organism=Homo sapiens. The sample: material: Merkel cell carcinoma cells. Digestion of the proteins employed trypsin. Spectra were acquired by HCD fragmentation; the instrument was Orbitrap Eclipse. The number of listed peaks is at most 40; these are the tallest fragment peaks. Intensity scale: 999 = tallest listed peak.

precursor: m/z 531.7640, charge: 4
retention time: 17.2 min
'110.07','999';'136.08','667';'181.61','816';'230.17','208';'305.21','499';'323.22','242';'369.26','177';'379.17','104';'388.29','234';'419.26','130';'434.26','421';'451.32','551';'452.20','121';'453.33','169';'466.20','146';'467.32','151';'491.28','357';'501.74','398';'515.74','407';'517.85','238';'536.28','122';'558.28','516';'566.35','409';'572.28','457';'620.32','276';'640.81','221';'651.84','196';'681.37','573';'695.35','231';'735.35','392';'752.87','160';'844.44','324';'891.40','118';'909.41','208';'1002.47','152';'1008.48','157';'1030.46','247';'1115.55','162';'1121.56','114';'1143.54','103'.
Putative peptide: unidentified
Observed mass: 2123.027 Da